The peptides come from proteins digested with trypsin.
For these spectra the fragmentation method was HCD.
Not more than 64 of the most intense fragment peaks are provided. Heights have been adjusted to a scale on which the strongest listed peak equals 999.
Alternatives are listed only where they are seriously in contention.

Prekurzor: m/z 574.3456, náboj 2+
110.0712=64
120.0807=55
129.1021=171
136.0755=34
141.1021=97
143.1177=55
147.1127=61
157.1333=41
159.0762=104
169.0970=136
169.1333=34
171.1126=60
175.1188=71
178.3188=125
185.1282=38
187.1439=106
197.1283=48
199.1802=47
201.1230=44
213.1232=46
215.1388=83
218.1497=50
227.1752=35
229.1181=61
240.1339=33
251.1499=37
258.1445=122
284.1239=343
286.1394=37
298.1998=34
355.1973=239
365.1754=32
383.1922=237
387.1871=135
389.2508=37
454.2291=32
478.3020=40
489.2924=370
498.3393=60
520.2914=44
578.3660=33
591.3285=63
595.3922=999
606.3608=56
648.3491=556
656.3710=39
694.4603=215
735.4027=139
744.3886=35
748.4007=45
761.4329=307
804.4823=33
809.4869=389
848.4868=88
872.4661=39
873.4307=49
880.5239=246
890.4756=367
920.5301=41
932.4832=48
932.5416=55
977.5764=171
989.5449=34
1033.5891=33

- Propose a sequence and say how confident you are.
  VAPADVPPLIR
Probability correct: 0.99
Not ruled out: none found

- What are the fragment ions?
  [(143.1177, "a2"), (171.1126, "b2"), (175.1188, "y1"), (240.1339, "int(APA)"), (284.1239, "int(PAD)"), (286.1394, "int(ADV)"), (298.1998, "y5(2+)"), (383.1922, "int(PADV)"), (454.2291, "b5"), (489.2924, "y9(2+)"), (498.3393, "y4"), (578.3660, "y5-17"), (595.3922, "y5"), (694.4603, "y6"), (809.4869, "y7"), (880.5239, "y8"), (977.5764, "y9")]

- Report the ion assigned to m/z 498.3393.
  Ion y4 is the peak at m/z 498.3393: the last 4 residues (PLIR), charge 1+.

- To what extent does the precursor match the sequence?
  The computed m/z is 574.3453; the error is therefore +0.5 ppm.

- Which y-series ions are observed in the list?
  y1, y4, y5, y6, y7, y8 and y9.

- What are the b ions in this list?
  b2 and b5.